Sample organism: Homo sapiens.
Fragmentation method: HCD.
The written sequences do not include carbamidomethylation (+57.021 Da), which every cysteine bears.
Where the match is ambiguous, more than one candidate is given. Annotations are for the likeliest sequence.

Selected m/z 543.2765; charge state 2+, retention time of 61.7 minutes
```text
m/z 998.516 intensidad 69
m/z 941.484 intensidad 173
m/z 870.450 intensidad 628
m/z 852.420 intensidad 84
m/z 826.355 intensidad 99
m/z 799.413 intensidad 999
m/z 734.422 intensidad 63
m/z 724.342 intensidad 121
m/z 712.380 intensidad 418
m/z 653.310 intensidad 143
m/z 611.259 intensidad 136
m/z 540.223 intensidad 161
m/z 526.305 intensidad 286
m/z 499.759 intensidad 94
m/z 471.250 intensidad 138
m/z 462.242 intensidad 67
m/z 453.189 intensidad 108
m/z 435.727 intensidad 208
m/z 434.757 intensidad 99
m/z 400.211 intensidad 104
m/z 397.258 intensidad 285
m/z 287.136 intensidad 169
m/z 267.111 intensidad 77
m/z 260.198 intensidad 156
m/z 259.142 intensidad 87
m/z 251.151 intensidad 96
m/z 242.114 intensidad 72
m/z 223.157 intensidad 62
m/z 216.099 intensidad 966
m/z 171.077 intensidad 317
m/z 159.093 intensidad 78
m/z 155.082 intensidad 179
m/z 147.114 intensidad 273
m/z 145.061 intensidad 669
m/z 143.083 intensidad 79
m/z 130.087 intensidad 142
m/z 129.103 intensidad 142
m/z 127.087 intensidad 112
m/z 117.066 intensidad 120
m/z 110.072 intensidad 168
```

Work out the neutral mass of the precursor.
Evaluating 2 × (m/z − 1.00728) gives 1084.538 Da.

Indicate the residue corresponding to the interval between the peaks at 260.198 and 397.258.
The observed gap, 137.060, agrees with the residue mass of histidine (H), 137.059.

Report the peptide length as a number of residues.
Residue count: 10.

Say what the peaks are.
110.072 → H immonium
117.066 → a2
129.103 → y1-H2O
130.087 → y1-NH3
143.083 → internal AA
145.061 → b2
147.114 → y1
159.093 → W immonium
216.099 → b3
223.157 → internal HI-CO
251.151 → internal HI
259.142 → a4
260.198 → y2
267.111 → internal EH
287.136 → b4
397.258 → y3
400.211 → y6²⁺
435.727 → y7²⁺
453.189 → internal WEH
462.242 → y8-H2O²⁺
471.250 → y8²⁺
499.759 → y9²⁺
526.305 → y4
540.223 → internal SWEH
712.380 → y5
799.413 → y6
826.355 → b8
870.450 → y7
941.484 → y8
998.516 → y9

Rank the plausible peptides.
  SGAASWEHIK	99%

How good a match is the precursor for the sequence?
Calc. m/z 543.2724, error +7.6 ppm.

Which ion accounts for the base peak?
m/z 799.413: y6, the last 6 residues (SWEHIK), charge 1+.

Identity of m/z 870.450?
The ion y7 gives the peak at m/z 870.450; it corresponds to the last 7 residues (ASWEHIK), charge 1+.

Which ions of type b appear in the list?
b2, b3, b4 and b8.